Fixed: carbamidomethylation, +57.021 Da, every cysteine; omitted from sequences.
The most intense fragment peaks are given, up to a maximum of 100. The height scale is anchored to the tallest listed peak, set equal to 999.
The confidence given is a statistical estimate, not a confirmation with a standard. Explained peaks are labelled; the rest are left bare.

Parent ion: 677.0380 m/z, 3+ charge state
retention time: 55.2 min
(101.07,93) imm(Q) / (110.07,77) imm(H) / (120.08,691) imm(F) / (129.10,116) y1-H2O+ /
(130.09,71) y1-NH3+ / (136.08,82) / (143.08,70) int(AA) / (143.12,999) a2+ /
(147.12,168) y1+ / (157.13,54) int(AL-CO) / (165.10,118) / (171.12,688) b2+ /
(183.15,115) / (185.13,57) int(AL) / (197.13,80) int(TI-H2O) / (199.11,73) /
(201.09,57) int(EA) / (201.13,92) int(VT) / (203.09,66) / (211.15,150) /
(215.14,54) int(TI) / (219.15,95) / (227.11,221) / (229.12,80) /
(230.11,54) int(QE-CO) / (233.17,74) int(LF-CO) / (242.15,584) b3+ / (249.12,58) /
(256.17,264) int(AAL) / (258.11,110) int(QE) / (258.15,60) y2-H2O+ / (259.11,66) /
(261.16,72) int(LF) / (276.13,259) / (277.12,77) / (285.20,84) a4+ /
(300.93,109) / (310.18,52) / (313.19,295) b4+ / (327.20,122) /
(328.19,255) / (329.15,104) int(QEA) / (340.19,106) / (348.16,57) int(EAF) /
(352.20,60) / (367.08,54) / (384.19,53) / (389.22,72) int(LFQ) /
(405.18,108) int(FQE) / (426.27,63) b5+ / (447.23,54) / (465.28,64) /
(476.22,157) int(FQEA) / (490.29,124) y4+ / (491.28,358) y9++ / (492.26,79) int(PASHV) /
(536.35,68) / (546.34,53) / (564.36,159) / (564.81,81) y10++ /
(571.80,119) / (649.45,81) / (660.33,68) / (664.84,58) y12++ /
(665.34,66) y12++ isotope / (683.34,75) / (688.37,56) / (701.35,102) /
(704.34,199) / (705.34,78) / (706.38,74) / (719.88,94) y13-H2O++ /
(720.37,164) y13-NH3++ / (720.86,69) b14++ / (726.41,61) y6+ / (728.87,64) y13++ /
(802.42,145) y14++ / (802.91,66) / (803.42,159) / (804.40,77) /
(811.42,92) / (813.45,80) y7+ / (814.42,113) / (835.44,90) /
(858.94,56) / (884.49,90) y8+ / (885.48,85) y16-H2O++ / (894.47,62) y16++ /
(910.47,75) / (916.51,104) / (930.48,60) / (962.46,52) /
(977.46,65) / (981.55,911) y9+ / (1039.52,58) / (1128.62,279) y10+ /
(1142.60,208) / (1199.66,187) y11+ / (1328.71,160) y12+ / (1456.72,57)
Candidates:
1) AVAALFQEAFPASHVTIEK [99%]
Elemental formula: C94H145N23O27
Monoisotopic mass: 2028.0680 Da
Mass error: +11.9 ppm
Intensity explained: 64%
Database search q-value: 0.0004
Taxon: Carnobacterium divergens
Measured neutral mass: 2028.092 Da

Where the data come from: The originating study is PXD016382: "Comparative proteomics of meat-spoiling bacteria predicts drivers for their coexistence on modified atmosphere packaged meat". The sample: material: bacterial cells; medium: meat simulation medium; time: exponential growth phase. Enzymatic digestion was performed using trypsin. The fragmentation method was HCD, and the measurements were made on Q Exactive HF-X.